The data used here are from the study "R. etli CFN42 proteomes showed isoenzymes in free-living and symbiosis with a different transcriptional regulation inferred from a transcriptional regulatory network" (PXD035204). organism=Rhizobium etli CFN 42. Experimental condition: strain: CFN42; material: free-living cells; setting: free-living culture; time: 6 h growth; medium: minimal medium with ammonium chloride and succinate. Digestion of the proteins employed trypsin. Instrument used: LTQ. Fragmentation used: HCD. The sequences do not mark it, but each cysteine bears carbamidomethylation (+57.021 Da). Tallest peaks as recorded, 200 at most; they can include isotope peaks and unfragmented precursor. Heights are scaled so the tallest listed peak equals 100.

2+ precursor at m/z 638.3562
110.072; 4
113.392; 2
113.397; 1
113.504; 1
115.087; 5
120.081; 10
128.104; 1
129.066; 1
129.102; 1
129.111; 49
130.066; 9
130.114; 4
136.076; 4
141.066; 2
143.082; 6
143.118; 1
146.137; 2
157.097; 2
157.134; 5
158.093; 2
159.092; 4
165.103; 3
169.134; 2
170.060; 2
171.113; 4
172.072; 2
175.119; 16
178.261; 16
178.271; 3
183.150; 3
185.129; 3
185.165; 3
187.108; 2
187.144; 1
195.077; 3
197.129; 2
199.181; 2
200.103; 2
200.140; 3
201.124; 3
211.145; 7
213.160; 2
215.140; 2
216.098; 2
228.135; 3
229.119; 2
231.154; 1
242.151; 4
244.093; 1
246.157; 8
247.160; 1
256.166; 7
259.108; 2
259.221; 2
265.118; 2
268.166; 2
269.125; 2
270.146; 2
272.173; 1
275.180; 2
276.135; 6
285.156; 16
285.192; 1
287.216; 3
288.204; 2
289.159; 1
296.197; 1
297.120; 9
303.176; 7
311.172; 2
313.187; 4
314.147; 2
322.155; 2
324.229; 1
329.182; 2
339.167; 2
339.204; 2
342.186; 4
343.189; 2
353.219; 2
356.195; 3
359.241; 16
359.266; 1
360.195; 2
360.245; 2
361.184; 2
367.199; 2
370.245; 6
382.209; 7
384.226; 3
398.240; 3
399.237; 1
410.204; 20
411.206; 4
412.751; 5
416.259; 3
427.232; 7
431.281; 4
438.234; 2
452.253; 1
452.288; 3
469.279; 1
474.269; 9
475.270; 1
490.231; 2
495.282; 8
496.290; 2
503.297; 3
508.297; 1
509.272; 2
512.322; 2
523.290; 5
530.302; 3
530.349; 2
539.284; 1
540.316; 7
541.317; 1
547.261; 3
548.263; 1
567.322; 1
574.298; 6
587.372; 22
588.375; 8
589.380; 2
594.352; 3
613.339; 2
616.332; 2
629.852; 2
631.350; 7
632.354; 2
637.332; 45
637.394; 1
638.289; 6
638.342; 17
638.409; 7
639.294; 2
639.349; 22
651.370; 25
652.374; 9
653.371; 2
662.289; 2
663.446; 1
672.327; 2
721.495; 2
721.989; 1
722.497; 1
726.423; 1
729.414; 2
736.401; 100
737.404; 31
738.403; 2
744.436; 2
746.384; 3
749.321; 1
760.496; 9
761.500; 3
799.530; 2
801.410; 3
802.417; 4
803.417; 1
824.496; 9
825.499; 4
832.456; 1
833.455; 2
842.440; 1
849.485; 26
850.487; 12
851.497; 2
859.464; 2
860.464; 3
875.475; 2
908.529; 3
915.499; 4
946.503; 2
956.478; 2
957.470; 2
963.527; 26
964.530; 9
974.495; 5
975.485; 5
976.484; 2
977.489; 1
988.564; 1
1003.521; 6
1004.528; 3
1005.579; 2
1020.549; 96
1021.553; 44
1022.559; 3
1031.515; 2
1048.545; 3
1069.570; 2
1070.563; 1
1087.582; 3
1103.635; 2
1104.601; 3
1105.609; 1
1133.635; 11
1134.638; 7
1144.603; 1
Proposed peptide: AAIGNIVYDALR
Posterior probability: 0.99
Close rivals: none found
PTMs: none
Calculated mass: 1274.6983 Da
Precursor mass error: -0.3 ppm
Share of listed intensity explained: 49%
Taxon: Rhizobium etli
Neutral mass: 1274.698 Da
Residues whose order the peaks leave open: V7-Y8
Peak labels:
  736.40 y6
  1020.55 y9
  1021.55 y9 13C
  737.40 y6 13C
  849.49 y7
  963.53 y8
  410.20 b5-NH3
  285.16 IGN internal
  175.12 y1
  359.24 y3
  850.49 y7 13C
  1133.64 y10
  964.53 y8 13C
  474.27 y4
  1134.64 y10 13C
  540.32 b6
  427.23 b5
  256.17 b3
  143.08 b2
  1003.52 y9-NH3
  115.09 a2
  523.29 b6-NH3
  157.13 AI-CO internal
  313.19 b4
  411.21 b5-NH3 13C
  171.11 IG internal
  242.15 AIG internal
  136.08 Imm-Y
  1004.53 y9-NH3 13C
  200.14 NI-CO internal
  228.14 NI internal
  356.20 AIGN internal
  1022.56 y9 13C2
  398.24 IGNI internal
  185.13 AI internal
  185.17 IV-CO internal
  384.23 GNIV internal
  172.07 GN internal
  946.50 y8-NH3
  512.32 a6
  288.20 y2
  158.09 y1-NH3
  360.25 y3 13C
  738.40 y6 13C2
  851.50 y7 13C2
  213.16 IV internal
  285.19 a4
  475.27 y4 13C
  832.46 y7-NH3
  399.24 a5
  143.12 IG-CO internal
  541.32 b6 13C
  567.32 y10++